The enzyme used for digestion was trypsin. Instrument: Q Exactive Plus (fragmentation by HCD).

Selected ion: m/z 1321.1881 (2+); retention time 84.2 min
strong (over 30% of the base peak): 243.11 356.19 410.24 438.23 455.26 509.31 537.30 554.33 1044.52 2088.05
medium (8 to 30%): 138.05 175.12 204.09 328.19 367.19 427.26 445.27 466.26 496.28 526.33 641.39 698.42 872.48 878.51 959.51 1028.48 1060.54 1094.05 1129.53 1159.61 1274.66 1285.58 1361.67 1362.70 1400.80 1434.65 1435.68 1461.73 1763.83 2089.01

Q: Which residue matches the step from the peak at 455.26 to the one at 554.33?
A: A residue mass of 99.07, that of valine (V), matches the observed gap of 99.07.

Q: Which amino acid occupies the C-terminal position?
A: A (alanine).

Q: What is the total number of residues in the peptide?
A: Its length is 26 residues.

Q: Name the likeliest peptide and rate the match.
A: AGNLVVPNLSSEVSDVTSSSGPVK[GG]LA
Chance of being right: 99%

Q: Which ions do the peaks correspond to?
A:
243.11,b3+
328.19,a4+
356.19,b4+
410.24,VVPN internal
427.26,y3-H2O+
438.23,b5-NH3+
445.27,y3+
455.26,b5+
496.28,GPVK[GG] internal
526.33,y4-H2O+
537.30,b6-NH3+
554.33,b6+
641.39,y5+
698.42,y6+
872.48,y8+
878.51,b9+
959.51,y9+
1044.52,y20++
1060.54,y10+
1094.05,y21++
1159.61,y11+
1274.66,y12+
1361.67,y13+
1763.83,y17+
2088.05,y20+

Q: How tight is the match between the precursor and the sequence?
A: The m/z calculates to 1321.1876, so the error is +0.4 ppm.

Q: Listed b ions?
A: b3, b4, b5, b6 and b9.

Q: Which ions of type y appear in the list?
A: y3, y5, y6, y8, y9, y10, y11, y12, y13, y17, y20 and y21.

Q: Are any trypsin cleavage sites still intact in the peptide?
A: No missed sites.